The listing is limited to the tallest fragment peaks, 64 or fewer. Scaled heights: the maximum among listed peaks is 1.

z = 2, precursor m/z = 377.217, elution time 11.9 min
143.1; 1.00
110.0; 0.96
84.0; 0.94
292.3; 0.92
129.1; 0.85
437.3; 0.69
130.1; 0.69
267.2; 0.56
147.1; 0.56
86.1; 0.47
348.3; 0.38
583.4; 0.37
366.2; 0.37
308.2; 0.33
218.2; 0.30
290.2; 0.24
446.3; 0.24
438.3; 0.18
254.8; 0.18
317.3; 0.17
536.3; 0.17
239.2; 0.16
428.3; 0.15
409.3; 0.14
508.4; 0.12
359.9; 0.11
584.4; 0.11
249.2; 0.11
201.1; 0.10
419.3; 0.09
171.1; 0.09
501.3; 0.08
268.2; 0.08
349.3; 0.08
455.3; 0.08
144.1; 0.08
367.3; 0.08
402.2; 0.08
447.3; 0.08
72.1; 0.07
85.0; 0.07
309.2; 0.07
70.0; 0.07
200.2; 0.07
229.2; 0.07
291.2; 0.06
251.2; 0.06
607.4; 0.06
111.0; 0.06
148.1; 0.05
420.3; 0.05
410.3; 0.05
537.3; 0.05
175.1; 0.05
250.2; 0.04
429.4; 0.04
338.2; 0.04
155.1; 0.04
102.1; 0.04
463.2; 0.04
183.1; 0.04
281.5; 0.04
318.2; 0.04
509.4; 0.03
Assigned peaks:
* 147.1 = y1
* 218.2 = y2
* 317.3 = y3
* 446.3 = y4
* 583.4 = y5
* 292.3 = y5++
* 171.1 = b2
* 308.2 = b3
* 437.3 = b4
* 536.3 = b5
* 607.4 = b6
* 129.1 = y1-H2O
* 200.2 = y2-H2O
* 201.1 = y2-NH3
* 428.3 = y4-H2O
* 290.2 = b3-H2O
* 419.3 = b4-H2O
* 143.1 = a2
* 409.3 = a4
* 72.1 = imm. V
* 86.1 = imm. L/I
* 110.0 = imm. H
* 438.3 = b4 isotope
* 447.3 = y4 isotope
* 537.3 = b5 isotope
* 584.4 = y5 isotope
Best hit: GLHEVAK 0.99
Elemental formula: C33H56N10O10
Monoisotopic mass: 752.4181 Da
Bonds covered: 5 of 6
Protein: 40S ribosomal protein S12 (RPS12, A0A125YN63)
Neutral mass: 752.419 Da
Order taken from the database: G1-L2

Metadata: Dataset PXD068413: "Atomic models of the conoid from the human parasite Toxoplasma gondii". Derived from Toxoplasma gondii. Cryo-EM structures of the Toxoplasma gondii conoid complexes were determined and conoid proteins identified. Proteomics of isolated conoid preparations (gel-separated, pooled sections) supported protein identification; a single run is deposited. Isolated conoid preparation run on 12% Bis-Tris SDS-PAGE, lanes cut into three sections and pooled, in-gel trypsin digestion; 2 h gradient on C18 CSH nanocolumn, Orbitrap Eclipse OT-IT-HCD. enzyme=trypsin. Measurements were performed with Orbitrap Eclipse as the instrument. Fragment tolerance: 0.5 m/z.